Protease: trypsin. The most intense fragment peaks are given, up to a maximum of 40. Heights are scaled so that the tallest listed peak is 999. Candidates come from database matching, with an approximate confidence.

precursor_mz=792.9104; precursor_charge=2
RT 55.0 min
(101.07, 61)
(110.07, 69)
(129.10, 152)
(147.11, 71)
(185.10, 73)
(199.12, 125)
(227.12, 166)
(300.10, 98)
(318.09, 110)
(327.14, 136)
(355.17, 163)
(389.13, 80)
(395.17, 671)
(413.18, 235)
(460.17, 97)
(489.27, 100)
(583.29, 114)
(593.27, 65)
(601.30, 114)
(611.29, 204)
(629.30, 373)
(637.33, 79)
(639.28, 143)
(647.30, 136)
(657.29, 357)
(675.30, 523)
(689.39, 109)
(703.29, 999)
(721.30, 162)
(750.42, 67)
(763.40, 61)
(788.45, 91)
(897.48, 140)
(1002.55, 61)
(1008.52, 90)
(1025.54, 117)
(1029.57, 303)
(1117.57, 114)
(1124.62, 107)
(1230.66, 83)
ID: PEQLDDVVSILNDK
Confidence: probable
Alternatives: -
Modified residues: none | Calculated mass: 1583.8043 Da | Error: +1.2 ppm | Matched intensity: 9% | Backbone bonds with an ion: 6 of 13 | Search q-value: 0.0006 | Specificity: one end was not made by the enzyme
Fragment matches:
101.07 → immonium Q
489.27 → y4
689.39 → y6
788.45 → y7
1002.55 → y9
1117.57 → y10
1230.66 → y11